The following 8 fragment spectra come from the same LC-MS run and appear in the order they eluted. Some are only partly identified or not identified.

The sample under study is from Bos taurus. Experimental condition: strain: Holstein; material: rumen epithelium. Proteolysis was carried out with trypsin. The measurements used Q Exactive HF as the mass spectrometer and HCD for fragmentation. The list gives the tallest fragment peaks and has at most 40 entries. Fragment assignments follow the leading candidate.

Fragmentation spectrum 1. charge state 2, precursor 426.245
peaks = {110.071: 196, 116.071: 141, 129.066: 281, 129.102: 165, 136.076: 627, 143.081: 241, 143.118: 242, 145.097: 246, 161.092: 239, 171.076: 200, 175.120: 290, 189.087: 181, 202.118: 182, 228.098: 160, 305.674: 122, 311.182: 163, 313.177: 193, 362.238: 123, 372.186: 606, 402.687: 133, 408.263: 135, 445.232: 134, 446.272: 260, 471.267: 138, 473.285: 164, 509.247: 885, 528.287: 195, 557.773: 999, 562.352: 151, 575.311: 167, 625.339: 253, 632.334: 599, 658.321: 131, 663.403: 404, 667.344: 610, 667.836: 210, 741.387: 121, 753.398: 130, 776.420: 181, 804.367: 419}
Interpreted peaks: 663.403 [y6]; 161.092 [a2]; 171.076 [b2-18]; 189.087 [b2]; 129.102 [y1-18]; 562.352 [y5]; 362.238 [y3]
Suggested sequence: STTTVSKK [0.50]

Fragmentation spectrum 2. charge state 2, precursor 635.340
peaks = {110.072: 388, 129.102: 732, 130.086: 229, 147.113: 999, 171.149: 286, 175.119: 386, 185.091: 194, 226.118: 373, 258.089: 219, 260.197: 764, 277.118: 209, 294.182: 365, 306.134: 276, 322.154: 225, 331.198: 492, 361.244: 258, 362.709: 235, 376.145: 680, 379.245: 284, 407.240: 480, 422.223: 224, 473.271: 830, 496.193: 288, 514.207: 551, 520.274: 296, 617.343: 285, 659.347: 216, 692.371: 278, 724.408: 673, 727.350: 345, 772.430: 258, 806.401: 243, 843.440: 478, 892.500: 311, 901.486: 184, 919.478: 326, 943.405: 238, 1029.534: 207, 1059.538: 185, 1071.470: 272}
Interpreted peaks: 147.113 [y1]; 129.102 [y1-18]; 331.198 [y3]; 130.086 [y1-17]; 1059.538 [y11]
Suggested sequence: LPSEEAGGVVPSK [0.45]

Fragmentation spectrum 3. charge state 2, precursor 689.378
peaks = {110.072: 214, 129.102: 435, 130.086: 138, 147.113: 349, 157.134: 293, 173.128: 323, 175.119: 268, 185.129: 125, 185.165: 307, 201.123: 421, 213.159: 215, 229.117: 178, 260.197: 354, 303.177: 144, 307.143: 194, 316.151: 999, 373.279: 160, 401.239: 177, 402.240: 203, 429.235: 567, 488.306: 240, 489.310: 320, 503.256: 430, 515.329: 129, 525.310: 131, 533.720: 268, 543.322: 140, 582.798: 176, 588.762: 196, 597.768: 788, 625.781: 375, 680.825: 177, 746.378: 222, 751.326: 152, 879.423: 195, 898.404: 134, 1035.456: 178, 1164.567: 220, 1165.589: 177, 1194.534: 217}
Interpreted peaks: 129.102 [y1-18]; 147.113 [y1]; 185.165 [a2]; 213.159 [b2]; 879.423 [y8]; 582.798 [y11^2]; 751.326 [y7]; 130.086 [y1-17]
Suggested sequence: LVTALKEDAASMK isolated at M+1 [0.75]

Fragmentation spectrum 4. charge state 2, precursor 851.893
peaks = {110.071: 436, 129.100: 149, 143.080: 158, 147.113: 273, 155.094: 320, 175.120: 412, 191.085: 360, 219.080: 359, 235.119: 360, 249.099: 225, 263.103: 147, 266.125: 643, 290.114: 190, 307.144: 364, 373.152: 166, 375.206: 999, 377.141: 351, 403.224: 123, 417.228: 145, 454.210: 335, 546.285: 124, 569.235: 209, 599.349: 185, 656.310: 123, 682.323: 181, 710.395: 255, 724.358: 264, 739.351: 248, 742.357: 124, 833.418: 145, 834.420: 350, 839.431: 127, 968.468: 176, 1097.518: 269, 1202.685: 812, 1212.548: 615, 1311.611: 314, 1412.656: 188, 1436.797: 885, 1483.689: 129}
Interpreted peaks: 1212.548 [y10]; 110.071 [imm. H]; 175.120 [y1]; 191.085 [a2]; 219.080 [b2]; 1311.611 [y11]; 1097.518 [y9]; 710.395 [y6]; 290.114 [b3]; 1412.656 [b13]; 968.468 [y8]; 373.152 [b4-18]; 1483.689 [y13]; 839.431 [y7]; 742.357 [y13^2]; 656.310 [y11^2]; 403.224 [y3]
Suggested sequence: SMATVDEEEHAVLDR isolated at M+1 [0.99]
Formula: C69H112N20O28S
Share of listed intensity explained: 36%
Bond coverage: 11 of 14
Order not fixed by the main ion series: S1-M2, H10-V12

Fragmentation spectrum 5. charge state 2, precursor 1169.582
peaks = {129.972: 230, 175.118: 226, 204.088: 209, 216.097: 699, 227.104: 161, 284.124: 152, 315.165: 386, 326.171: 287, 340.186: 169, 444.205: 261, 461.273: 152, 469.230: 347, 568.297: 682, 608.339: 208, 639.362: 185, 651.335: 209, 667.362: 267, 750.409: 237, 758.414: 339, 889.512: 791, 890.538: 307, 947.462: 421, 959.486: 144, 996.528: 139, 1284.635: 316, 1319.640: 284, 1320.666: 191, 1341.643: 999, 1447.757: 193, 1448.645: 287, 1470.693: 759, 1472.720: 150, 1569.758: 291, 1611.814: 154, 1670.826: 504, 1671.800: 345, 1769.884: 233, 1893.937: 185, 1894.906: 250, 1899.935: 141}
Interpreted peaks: 1341.643 [y13]; 1470.693 [y14]; 568.297 [b5]; 1670.826 [y16]; 469.230 [internal-PEIE]; 758.414 [y7]; 1284.635 [y12]; 1569.758 [y15]; 326.171 [b3]; 667.362 [b6]; 750.409 [b7-18]; 1769.884 [y17]; 175.118 [y1]; 340.186 [internal-PEI]; 227.104 [internal-PE]; 284.124 [internal-EGP]; 959.486 [y9]; 996.528 [b9]
Suggested sequence: VPEIEVTVEGPNNSNPQTSAVR isolated at M+1 [0.90]
Formula: C98H161N29O37
Share of listed intensity explained: 50%
Bond coverage: 10 of 21
Order not fixed by the main ion series: V1-E3, I4-E5, P11-N13, S14-N15, P16-V21

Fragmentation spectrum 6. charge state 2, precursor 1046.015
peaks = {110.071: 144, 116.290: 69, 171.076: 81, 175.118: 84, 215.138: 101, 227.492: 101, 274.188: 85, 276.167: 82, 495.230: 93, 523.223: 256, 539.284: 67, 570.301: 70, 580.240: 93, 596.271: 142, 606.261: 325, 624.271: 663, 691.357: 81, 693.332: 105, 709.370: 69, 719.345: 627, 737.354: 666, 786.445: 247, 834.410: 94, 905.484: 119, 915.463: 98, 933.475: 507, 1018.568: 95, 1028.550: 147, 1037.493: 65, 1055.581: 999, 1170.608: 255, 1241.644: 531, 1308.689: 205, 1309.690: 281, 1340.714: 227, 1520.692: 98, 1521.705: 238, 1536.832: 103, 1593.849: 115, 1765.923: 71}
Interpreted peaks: 1309.690 [y14 13C]; 1308.689 [y14]; 110.071 [imm. H]; 596.271 [b5]; 215.138 [a2]; 915.463 [y18-18^2]; 175.118 [y1]; 276.167 [y2]
Suggested sequence: IETDHWPGPPSLAAVGADTR isolated at M+1 [0.60]

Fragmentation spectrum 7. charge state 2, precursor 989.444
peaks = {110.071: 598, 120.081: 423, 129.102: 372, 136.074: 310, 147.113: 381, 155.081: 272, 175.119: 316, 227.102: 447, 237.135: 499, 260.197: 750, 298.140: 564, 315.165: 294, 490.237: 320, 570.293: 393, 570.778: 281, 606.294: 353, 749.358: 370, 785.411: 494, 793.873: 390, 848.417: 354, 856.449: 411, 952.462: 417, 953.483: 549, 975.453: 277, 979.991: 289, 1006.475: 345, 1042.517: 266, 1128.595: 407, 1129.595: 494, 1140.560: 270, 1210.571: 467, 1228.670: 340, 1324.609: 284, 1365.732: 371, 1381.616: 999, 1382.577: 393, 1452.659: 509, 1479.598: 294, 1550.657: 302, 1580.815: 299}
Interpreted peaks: 1381.616 [y17-98]; 1452.659 [y18-98]; 120.081 [imm. F]; 749.358 [y8-17]; 1006.475 [y12-98]; 490.237 [y6]; 175.119 [y1]; 136.074 [imm. Y]; 315.165 [b4]; 1479.598 [y17]; 1324.609 [y16-98]
Suggested sequence: GGSLLAGGGGFGGGS(+79.97)LYGGGGSR [0.75]

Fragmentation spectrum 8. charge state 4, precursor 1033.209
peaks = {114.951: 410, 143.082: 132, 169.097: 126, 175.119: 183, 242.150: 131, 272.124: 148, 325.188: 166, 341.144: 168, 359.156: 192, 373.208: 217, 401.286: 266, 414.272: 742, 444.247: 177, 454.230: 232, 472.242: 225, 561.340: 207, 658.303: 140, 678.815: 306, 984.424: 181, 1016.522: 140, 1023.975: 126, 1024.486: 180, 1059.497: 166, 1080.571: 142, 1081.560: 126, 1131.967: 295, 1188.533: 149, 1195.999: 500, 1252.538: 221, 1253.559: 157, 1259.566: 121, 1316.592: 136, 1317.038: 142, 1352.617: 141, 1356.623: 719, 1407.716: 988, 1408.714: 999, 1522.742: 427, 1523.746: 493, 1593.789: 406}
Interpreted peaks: 1356.623 [y11]; 1195.999 [b22^2]; 678.815 [y11^2]; 1131.967 [b21^2]; 1252.538 [b23^2]; 373.208 [y3]; 1059.497 [y8]; 1188.533 [y9]; 1259.566 [y10]
Suggested sequence: C(+39.99)SDYDSDGSHDLIGTFHTSLAQLQAAPAEFEC(+57.02)IHPEK [0.30]